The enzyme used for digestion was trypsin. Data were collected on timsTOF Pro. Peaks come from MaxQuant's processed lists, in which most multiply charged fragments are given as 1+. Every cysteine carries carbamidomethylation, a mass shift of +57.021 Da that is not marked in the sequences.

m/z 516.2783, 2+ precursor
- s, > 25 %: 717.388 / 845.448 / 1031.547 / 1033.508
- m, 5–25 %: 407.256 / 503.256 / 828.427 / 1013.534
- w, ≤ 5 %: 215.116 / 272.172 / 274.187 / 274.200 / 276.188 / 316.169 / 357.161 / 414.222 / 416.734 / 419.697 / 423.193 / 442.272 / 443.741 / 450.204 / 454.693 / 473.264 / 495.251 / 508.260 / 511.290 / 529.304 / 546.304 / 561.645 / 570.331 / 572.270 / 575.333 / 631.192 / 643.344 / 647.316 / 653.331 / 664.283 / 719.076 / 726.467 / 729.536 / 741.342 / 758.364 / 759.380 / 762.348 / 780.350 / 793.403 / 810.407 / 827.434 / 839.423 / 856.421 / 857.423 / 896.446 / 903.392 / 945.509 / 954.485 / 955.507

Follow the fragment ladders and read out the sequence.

Precursor record: m/z 516.2783 | charge 2+ | neutral mass 1030.542 Da.

y ladder as read from the C-terminus, with water plus a proton (19.018) as the base:
y2 274.187: +255.169 = a mass that would fit R + V
y4 503.256: +229.069 = a mass that would fit D + N
y? 717.388: +214.132 = a mass that would fit L/I + T
y? 845.448: +128.060 = Q
Delta mass, final y ion to intact peptide (MH+): 186.10 = a mass that would fit S + V

Start at 1.007 (a proton) and follow the b series from the N-terminus:
b? 529.304: +528.297 = unidentified residues
b? 643.344: +114.040 = N
b? 758.364: +115.020 = D
b? 857.423: +99.059 = V
Whole peptide (MH+, less water) minus the last b ion: 156.12 = R

These steps get as far as <gap 186.10>Q<gap 214.132>NDVR, leaving the gaps open.

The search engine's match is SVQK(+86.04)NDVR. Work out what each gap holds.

186.10: SV, 186.100 by calculation
214.132: K(+86.04), 214.132 by calculation
Calculated mass 1030.541 Da; observed 1030.542 Da.

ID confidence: fairly confident
Assigned peaks: y2 = 274.19 | y6-H2O++ = 414.22 | y4 = 503.26 | b4-H2O = 511.29 | b4 = 529.30 | internal-QK(+86.04)ND = 572.27 | b5 = 643.34 | y5 = 717.39 | b6-NH3 = 741.34 | b6 = 758.36 | y6-H2O = 827.43 | y6-NH3 = 828.43 | b7-H2O = 839.42 | y6 = 845.45 | b7 = 857.42 | parent = 1031.55